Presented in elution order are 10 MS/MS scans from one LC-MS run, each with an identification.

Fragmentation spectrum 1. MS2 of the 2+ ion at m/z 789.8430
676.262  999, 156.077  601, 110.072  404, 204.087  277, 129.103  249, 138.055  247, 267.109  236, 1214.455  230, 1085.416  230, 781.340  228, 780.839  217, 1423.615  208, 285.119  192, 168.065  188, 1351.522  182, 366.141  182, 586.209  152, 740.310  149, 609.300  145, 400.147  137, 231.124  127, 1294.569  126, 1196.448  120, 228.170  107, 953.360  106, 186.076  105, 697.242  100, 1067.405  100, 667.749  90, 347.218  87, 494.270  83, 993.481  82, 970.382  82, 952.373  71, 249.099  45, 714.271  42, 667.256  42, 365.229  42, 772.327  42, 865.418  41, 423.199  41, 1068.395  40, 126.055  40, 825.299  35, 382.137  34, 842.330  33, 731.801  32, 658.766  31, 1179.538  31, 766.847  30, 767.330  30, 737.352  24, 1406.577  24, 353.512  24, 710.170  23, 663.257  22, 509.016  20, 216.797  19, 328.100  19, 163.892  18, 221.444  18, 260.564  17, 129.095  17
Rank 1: VKHEDQQQGEDEH
Probability: 0.99
Protein's organism: Homo sapiens
Order taken from the database: G9-E10
Fragment ions:
  676.262 y11²⁺
  156.077 y1
  110.072 Imm-H
  267.109 y2-H2O
  1214.455 y10
  1085.416 y9
  781.340 prec-H2O²⁺ 13C
  780.839 prec-H2O²⁺
  1423.615 b12
  285.119 y2
  1351.522 y11
  586.209 y5
  740.310 y12²⁺
  609.300 b5
  400.147 y3
  1294.569 b11
  1196.448 y10-H2O
  228.170 b2
  953.360 y8-NH3
  697.242 y6-NH3
  1067.405 y9-H2O
  667.749 y11-NH3²⁺
  347.218 b3-H2O
  494.270 b4
  993.481 b8
  970.382 y8
  952.373 y8-H2O
  714.271 y6
  667.256 y11-H2O²⁺
  365.229 b3
  865.418 b7
  1068.395 y9-NH3
  825.299 y7-NH3
  382.137 y3-H2O
  842.330 y7
  731.801 y12-NH3²⁺
  1179.538 b10
  737.352 b6
  1406.577 b12-NH3

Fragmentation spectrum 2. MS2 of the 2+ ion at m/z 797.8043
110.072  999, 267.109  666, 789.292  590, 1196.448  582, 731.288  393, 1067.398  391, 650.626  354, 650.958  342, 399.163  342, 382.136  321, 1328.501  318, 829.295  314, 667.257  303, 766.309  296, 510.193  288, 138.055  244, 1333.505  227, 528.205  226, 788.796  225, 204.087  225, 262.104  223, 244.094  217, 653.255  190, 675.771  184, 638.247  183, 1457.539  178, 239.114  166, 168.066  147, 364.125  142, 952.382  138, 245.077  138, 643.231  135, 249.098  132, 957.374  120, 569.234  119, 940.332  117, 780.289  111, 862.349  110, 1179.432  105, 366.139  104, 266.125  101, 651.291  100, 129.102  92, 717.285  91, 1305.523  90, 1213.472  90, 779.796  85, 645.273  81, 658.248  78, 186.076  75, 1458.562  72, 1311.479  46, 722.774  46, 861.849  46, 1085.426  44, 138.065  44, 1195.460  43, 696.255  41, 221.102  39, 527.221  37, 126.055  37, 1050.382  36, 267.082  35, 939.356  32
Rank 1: HEDQQQGEDEHQD
Probability: 0.99
Protein's organism: Homo sapiens
Order taken from the database: G7-E8
Fragment ions:
  110.072 Imm-H
  267.109 b2
  789.292 prec-NH3²⁺
  1196.448 b10
  731.288 b12²⁺
  1067.398 b9
  399.163 y3
  382.136 b3
  1328.501 y11
  829.295 y7
  667.257 b11²⁺
  766.309 b6
  510.193 b4
  1333.505 b11
  528.205 y4
  788.796 prec-H2O²⁺
  262.104 y2
  244.094 y2-H2O
  638.247 b5
  1457.539 y12
  239.114 a2
  364.125 b3-H2O
  952.382 b8
  245.077 y2-NH3
  643.231 y5
  249.098 b2-H2O
  940.332 y8-NH3
  1179.432 b10-NH3
  266.125 internal HQ
  1213.472 y10
  658.248 b11-H2O²⁺
  1311.479 y11-NH3
  722.774 b12-NH3²⁺
  1085.426 y9
  1195.460 y10-H2O
  1050.382 b9-NH3
  939.356 y8-H2O

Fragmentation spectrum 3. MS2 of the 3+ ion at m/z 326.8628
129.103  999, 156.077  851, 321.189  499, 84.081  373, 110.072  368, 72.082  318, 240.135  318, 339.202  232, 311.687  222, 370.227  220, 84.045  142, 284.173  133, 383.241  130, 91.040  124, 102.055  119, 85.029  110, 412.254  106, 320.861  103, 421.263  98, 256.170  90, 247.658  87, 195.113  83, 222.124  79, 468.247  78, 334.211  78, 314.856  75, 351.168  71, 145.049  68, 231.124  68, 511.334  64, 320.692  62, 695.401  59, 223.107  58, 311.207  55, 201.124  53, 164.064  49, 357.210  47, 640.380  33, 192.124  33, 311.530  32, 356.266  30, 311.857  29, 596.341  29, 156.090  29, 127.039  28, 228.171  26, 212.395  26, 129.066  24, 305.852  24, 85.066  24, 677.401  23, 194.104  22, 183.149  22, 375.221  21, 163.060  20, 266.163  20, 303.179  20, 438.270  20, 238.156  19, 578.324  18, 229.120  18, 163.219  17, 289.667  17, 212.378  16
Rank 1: [Gln->pyro-Glu]-QKVEKVKH
Probability: 0.99
Protein's organism: Homo sapiens
Order taken from the database: Q1-K2
Fragment ions:
  156.077 y1
  321.189 prec-NH3³⁺
  84.081 Imm-K-NH3
  110.072 Imm-H
  72.082 Imm-V
  240.135 b2
  339.202 b3
  311.687 y5-H2O²⁺
  370.227 y6²⁺
  84.045 a1
  284.173 y2
  383.241 y3
  102.055 Imm-E
  412.254 b7²⁺
  320.861 prec-H2O³⁺
  256.170 y4²⁺
  247.658 y4-NH3²⁺
  222.124 b2-H2O
  468.247 b4
  511.334 y4
  320.692 y5²⁺
  695.401 b6
  223.107 b2-NH3
  311.207 a3
  201.124 internal VE-CO
  640.380 y5
  192.124 y3²⁺
  356.266 internal KVK
  596.341 b5
  228.171 internal KV
  677.401 b6-H2O
  266.163 y2-H2O
  578.324 b5-H2O
  229.120 internal VE
  289.667 b5-H2O²⁺

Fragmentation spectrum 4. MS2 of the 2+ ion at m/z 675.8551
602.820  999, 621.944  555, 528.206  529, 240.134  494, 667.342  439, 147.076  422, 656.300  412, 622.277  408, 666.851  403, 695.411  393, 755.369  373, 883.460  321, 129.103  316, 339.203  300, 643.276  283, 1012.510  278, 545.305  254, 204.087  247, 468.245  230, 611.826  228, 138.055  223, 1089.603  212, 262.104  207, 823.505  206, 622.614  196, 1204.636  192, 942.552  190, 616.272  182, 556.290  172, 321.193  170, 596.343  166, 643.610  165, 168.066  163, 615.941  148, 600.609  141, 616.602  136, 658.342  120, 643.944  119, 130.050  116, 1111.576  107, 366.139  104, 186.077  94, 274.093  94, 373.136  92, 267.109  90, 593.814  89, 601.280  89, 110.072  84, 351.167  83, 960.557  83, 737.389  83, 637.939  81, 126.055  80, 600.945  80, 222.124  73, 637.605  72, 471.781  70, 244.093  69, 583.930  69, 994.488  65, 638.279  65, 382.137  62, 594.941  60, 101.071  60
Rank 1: [Gln->pyro-Glu]-QKVEKVKHEDQ
Probability: 0.99
Protein's organism: Homo sapiens
Order taken from the database: Q1-K2
Fragment ions:
  602.820 b10²⁺
  528.206 y4
  240.134 b2
  667.342 prec-NH3²⁺
  147.076 y1
  656.300 y5
  666.851 prec-H2O²⁺
  695.411 b6
  755.369 y6
  883.460 y7
  339.203 b3
  1012.510 y8
  545.305 b9²⁺
  468.245 b4
  611.826 y10-NH3²⁺
  1089.603 b9
  262.104 y2
  823.505 b7
  1204.636 b10
  942.552 b8-H2O
  556.290 y9²⁺
  321.193 b3-H2O
  596.343 b5
  130.050 y1-NH3
  1111.576 y9
  373.136 y3-H2O
  267.109 internal HE
  593.814 b10-H2O²⁺
  110.072 Imm-H
  960.557 b8
  222.124 b2-H2O
  471.781 b8-H2O²⁺
  244.093 y2-H2O
  994.488 y8-H2O
  382.137 internal HED
  101.071 Imm-Q

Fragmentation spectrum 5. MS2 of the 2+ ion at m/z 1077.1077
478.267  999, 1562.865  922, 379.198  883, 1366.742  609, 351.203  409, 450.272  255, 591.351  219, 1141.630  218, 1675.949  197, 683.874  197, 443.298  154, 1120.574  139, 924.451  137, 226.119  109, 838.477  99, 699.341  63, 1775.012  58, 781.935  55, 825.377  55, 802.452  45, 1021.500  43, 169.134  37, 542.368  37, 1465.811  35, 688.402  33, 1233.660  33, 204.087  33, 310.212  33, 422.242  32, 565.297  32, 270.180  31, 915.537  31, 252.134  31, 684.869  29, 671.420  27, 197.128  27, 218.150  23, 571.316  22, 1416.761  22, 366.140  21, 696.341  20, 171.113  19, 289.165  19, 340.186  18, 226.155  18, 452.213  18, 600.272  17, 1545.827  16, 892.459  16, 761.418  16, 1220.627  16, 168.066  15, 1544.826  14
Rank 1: [Gln->pyro-Glu]-QPAVVLPVPQPEIMEVPKAK
Probability: 0.99
Protein's organism: Homo sapiens
Order taken from the database: Q1-V4, P9-Q10, P11-E12, M14-E15, P17-K18, A19-K20
Fragment ions:
  478.267 b5
  1562.865 y14
  379.198 b4
  1366.742 y12
  351.203 a4
  450.272 a5
  591.351 b6
  1141.630 y10
  1675.949 y15
  683.874 y12²⁺
  443.298 y4
  226.119 internal PQ
  838.477 y15²⁺
  699.341 internal PEIMEV
  1775.012 y16
  781.935 y14²⁺
  802.452 y7
  169.134 internal PV-CO
  542.368 y5
  1465.811 y13
  688.402 b7
  310.212 internal VLP
  422.242 internal PVPQ
  565.297 internal PQPEI
  270.180 internal AVV
  915.537 y8
  252.134 a3
  197.128 internal PV
  218.150 y2
  571.316 y10²⁺
  696.341 internal PQPEIM
  171.113 internal AV
  340.186 internal PEI
  226.155 internal PK
  452.213 internal PQPE
  600.272 internal PEIME
  1545.827 y14-NH3

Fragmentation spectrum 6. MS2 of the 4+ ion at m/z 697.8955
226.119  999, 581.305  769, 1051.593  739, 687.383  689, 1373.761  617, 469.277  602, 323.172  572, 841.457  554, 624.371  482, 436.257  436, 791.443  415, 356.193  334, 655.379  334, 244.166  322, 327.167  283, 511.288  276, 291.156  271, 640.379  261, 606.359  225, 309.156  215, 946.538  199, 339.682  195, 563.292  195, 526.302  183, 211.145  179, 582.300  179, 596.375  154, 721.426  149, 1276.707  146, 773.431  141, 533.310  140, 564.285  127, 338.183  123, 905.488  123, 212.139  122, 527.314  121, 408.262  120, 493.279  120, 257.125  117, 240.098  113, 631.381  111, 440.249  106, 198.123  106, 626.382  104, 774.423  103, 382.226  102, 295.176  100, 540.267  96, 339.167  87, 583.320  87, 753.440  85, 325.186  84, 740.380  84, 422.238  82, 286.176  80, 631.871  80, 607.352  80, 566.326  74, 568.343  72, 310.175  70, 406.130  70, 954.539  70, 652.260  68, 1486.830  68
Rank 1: QQVPQPIPQTLALPPQPLWSVPQPK with an M+1 precursor
Probability: 0.90
Protein's organism: Homo sapiens
Order taken from the database: P4-Q5, P6-I7, P8-L13, P15-Q16, P22-Q23, P24-K25
Fragment ions:
  226.119 internal PQ
  581.305 b5
  1051.593 y9
  687.383 y12²⁺
  1373.761 y12
  469.277 y4
  323.172 internal PQP
  841.457 y7
  624.371 internal PQTLAL
  436.257 internal PQPI
  791.443 b7
  356.193 b3
  655.379 y6
  244.166 y2
  327.167 internal PQT
  511.288 internal PQTLA
  309.156 internal PQT-H2O
  563.292 b5-H2O
  526.302 y9²⁺
  211.145 internal PI
  1276.707 y11
  773.431 b7-H2O
  533.310 internal PQPIP
  338.183 b3-H2O
  257.125 b2
  240.098 b2-NH3
  440.249 internal IPQT
  198.123 internal PQ-CO
  774.423 b7-NH3
  339.167 b3-NH3
  325.186 internal QVP
  422.238 internal VPQP
  286.176 internal TLA
  568.343 y5
  954.539 y8

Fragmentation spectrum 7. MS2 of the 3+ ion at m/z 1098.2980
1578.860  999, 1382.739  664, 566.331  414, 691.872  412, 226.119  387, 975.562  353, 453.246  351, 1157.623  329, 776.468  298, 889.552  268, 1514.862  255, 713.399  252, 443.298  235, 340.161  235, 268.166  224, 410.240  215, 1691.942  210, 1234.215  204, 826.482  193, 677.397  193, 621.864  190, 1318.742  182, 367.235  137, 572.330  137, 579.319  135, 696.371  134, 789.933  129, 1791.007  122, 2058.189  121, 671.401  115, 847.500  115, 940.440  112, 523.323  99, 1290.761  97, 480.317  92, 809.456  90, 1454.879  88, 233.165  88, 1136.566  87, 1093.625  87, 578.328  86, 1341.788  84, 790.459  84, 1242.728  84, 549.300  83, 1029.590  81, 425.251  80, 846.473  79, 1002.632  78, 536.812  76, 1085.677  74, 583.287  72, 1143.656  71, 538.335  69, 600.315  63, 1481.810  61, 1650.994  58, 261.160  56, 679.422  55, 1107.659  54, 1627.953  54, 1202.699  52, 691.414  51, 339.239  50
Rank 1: FLPQNILPLAQPAVVLPVPQPEIM[Oxidation]EVPKAK
Probability: 0.90
Protein's organism: Homo sapiens
Order taken from the database: F1-L2, P3-N5, P8-A10, P12-V14, P19-Q20, P21-M24, E25-V26, P27-K30
Fragment ions:
  1578.860 y14
  1382.739 y12
  566.331 internal PQNIL
  691.872 y12²⁺
  226.119 internal PQ
  453.246 internal LPQN
  1157.623 y10
  1514.862 y14-CH4SO
  713.399 b6
  443.298 y4
  340.161 internal PQN
  268.166 internal PAV
  410.240 internal PLAQ
  1691.942 y15
  1234.215 y23²⁺
  826.482 b7
  1318.742 y12-CH4SO
  367.235 internal PAVV
  579.319 y10²⁺
  696.371 b6-NH3
  789.933 y14²⁺
  1791.007 y16
  2058.189 y19
  671.401 y6
  1290.761 y24²⁺
  480.317 internal PAVVL
  809.456 b7-NH3
  233.165 a2
  1093.625 y20²⁺
  578.328 internal PLAQPA
  1029.590 y19²⁺
  846.473 y15²⁺
  583.287 b5-NH3
  600.315 b5
  1481.810 y13
  261.160 b2
  1107.659 b10
  1627.953 y15-CH4SO

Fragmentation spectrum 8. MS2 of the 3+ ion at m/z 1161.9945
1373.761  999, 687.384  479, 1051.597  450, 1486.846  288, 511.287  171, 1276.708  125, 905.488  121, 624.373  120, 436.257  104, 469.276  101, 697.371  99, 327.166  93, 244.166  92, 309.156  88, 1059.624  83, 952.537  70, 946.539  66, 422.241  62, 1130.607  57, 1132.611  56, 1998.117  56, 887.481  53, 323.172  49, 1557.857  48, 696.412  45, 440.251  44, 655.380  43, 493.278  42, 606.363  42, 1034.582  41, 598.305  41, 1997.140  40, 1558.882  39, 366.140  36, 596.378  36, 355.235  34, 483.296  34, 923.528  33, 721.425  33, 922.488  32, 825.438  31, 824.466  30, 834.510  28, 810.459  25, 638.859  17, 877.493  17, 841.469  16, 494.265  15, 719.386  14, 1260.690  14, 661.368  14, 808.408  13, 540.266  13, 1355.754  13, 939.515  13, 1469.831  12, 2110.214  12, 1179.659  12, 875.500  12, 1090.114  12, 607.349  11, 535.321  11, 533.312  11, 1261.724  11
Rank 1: LLQPLMQQVPQPIPQTLALPPQPLWSVPQPK with an M+1 precursor
Probability: 0.90
Protein's organism: Homo sapiens
Order taken from the database: L1-Q3, P4-M6, P10-Q11, P14-A18, Q22-L24, S26-V27, P28-Q29, P30-K31
Fragment ions:
  1373.761 b12
  687.384 y12²⁺
  1051.597 b9
  1486.846 b13
  511.287 internal PQTLA
  1276.708 b11
  624.373 internal PQTLAL
  436.257 internal PQPI
  469.276 y4
  697.371 internal PLMQQV
  327.166 internal PQT
  244.166 y2
  309.156 internal PQT-H2O
  952.537 b8
  422.241 internal VPQP
  323.172 internal PQP
  696.412 b6
  440.251 internal IPQT
  655.380 y6
  1034.582 b9-NH3
  598.305 internal PLMQQ
  1997.140 b18
  355.235 b3
  824.466 b7
  638.859 y11²⁺
  841.469 y7
  719.386 internal PPQPLW
  661.368 internal PQPIPQ
  1355.754 b12-H2O
  1469.831 b13-NH3
  2110.214 b19
  1179.659 y10
  533.312 internal PQPIP

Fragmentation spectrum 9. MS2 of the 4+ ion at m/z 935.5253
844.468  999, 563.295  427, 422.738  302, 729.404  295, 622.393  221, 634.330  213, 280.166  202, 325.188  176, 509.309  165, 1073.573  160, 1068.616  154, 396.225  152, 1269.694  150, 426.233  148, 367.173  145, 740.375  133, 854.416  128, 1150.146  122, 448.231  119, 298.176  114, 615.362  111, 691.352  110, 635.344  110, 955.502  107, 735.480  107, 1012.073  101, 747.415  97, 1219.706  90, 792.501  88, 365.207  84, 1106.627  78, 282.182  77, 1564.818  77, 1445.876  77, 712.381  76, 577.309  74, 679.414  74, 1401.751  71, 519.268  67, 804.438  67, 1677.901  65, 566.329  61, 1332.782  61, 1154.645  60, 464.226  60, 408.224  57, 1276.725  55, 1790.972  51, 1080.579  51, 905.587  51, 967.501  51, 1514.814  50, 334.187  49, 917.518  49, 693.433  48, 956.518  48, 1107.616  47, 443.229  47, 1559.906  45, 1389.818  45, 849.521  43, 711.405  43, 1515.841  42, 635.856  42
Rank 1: AVPVQALLLNQELLLNPTHQIYPVTQPLAPVHNP with an M+1 precursor
Probability: 0.90
Protein's organism: Homo sapiens
Order taken from the database: V2-A6, N10-E12, L14-Y22, P23-V24, T25-Q26, P30-V31, H32-P34
Fragment ions:
  844.468 y8
  563.295 y5
  422.738 y8²⁺
  622.393 internal PVQALL
  634.330 y6
  280.166 internal PVT-H2O
  325.188 internal PVQ
  509.309 internal PVQAL
  1073.573 y10
  396.225 internal PVQA
  1269.694 y12
  426.233 internal LNPT
  367.173 y3
  740.375 internal PTHQIY
  448.231 y4-H2O
  298.176 internal PVT
  615.362 internal PLAPVH
  955.502 y9-NH3
  747.415 y7
  792.501 b8
  282.182 internal PLA
  577.309 internal PTHQI
  679.414 b7
  1677.901 y30-NH3²⁺
  566.329 b6
  464.226 internal PTHQ
  1276.725 b12
  905.587 b9
  334.187 internal PVH
  917.518 y33⁴⁺
  1389.818 b13

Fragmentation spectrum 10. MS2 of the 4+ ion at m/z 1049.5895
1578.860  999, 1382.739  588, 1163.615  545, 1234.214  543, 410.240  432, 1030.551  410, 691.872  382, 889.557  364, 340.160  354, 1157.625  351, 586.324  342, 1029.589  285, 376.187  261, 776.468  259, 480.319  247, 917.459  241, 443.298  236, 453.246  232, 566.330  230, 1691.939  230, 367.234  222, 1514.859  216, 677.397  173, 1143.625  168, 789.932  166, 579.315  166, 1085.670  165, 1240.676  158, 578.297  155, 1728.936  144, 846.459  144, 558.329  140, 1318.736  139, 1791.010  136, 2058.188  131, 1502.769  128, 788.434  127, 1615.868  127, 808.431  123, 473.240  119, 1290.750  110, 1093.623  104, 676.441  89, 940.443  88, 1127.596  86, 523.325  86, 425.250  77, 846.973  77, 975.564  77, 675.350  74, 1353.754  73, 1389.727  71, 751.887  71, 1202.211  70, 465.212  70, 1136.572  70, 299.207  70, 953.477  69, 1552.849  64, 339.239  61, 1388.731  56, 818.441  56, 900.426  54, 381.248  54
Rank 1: FVEPIPYGFLPQNILPLAQPAVVLPVPQPEIM[Oxidation]EVPKAK
Probability: 0.90
Protein's organism: Homo sapiens
Order taken from the database: F1-E3, P6-L10, P11-Q12, P16-A18, P20-V22, P25-V26, P27-Q28, P29-I31, M32-V34, P35-K38
Fragment ions:
  1578.860 y14
  1382.739 y12
  1163.615 b10
  1234.214 y23²⁺
  410.240 internal PLAQ
  691.872 y12²⁺
  340.160 internal PQN
  1157.625 y10
  586.324 b5
  1029.589 y19²⁺
  376.187 b3
  480.319 internal PAVVL
  443.298 y4
  453.246 internal LPQN
  566.330 internal PQNIL
  1691.939 y15
  367.234 internal PAVV
  1514.859 y14-CH4SO
  789.932 y14²⁺
  579.315 y10²⁺
  578.297 internal PYGFL
  1728.936 b15
  558.329 a5
  1318.736 y12-CH4SO
  1791.010 y16
  1502.769 b13
  1615.868 b14
  473.240 b4
  1290.750 y24²⁺
  1093.623 y20²⁺
  675.350 internal PIPYGF
  1389.727 b12 13C
  1202.211 y23-CH4SO²⁺
  465.212 internal PYGF
  1388.731 b12
  818.441 y7

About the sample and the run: Sample species: Homo sapiens. Experimental condition: material: breast milk. The spectra were recorded with HCD fragmentation.